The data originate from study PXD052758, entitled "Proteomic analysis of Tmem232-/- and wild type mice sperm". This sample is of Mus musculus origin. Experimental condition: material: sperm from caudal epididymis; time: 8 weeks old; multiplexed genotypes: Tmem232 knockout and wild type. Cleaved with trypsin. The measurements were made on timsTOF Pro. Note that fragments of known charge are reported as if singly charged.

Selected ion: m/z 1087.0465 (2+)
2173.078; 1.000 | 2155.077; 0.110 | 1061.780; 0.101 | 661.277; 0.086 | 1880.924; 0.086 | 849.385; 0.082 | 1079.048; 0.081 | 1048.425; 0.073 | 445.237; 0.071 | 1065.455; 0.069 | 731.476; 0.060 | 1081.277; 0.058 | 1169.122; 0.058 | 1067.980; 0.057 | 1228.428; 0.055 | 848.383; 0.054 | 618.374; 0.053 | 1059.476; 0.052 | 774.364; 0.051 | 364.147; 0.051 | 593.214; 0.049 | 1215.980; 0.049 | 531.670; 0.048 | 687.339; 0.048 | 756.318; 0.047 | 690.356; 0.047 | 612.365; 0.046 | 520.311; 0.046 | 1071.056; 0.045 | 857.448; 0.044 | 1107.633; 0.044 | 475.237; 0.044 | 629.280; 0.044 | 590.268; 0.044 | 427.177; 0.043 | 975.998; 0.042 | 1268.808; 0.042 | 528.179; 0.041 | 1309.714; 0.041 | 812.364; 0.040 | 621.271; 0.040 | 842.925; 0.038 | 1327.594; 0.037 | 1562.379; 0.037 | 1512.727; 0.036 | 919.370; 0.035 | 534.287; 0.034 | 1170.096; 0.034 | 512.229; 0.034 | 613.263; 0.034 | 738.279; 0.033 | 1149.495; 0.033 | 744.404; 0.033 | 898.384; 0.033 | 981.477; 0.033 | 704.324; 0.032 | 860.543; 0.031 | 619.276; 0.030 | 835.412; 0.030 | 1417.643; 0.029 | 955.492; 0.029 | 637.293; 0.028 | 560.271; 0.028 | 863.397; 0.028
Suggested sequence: PVFESSSNSMTFQIVTGLTK (0.85)
Modifications: none
Formula: C96H153N23O32S
Monoisotopic mass: 2172.0773 Da
Precursor error: +0.5 ppm
Intensity explained: 35%
Bonds covered: 5 of 19
Protein: CUB and zona pellucida-like domain-containing protein 1 (Cuzd1, P70412)
Residues: 114-133
Measured neutral mass: 2172.078 Da
Cleavage: one end was not made by the enzyme
Residues whose order the peaks leave open: P1-S5, S6-N8, S9-M10, T11-Q13, V15-K20
Peak identities:
2173.078; 1.000 "precursor+" | 2155.077; 0.110 "n/a" | 1061.780; 0.101 "n/a" | 661.277; 0.086 "n/a" | 1880.924; 0.086 "n/a" | 849.385; 0.082 "n/a" | 1079.048; 0.081 "n/a" | 1048.425; 0.073 "b10-H2O+" | 445.237; 0.071 "n/a" | 1065.455; 0.069 "n/a" | 731.476; 0.060 "y7+" | 1081.277; 0.058 "n/a" | 1169.122; 0.058 "n/a" | 1067.980; 0.057 "n/a" | 1228.428; 0.055 "n/a" | 848.383; 0.054 "b8+" | 618.374; 0.053 "y6+" | 1059.476; 0.052 "n/a" | 774.364; 0.051 "n/a" | 364.147; 0.051 "n/a" | 593.214; 0.049 "n/a" | 1215.980; 0.049 "n/a" | 531.670; 0.048 "n/a" | 687.339; 0.048 "n/a" | 756.318; 0.047 "n/a" | 690.356; 0.047 "n/a" | 612.365; 0.046 "n/a" | 520.311; 0.046 "n/a" | 1071.056; 0.045 "n/a" | 857.448; 0.044 "n/a" | 1107.633; 0.044 "y10+" | 475.237; 0.044 "n/a" | 629.280; 0.044 "b6-H2O+" | 590.268; 0.044 "n/a" | 427.177; 0.043 "n/a" | 975.998; 0.042 "n/a" | 1268.808; 0.042 "n/a" | 528.179; 0.041 "n/a" | 1309.714; 0.041 "n/a" | 812.364; 0.040 "n/a" | 621.271; 0.040 "n/a" | 842.925; 0.038 "n/a" | 1327.594; 0.037 "n/a" | 1562.379; 0.037 "n/a" | 1512.727; 0.036 "n/a" | 919.370; 0.035 "n/a" | 534.287; 0.034 "n/a" | 1170.096; 0.034 "n/a" | 512.229; 0.034 "n/a" | 613.263; 0.034 "n/a" | 738.279; 0.033 "n/a" | 1149.495; 0.033 "b11-H2O+" | 744.404; 0.033 "n/a" | 898.384; 0.033 "n/a" | 981.477; 0.033 "n/a" | 704.324; 0.032 "n/a" | 860.543; 0.031 "n/a" | 619.276; 0.030 "n/a" | 835.412; 0.030 "n/a" | 1417.643; 0.029 "n/a" | 955.492; 0.029 "n/a" | 637.293; 0.028 "n/a" | 560.271; 0.028 "b5+" | 863.397; 0.028 "n/a"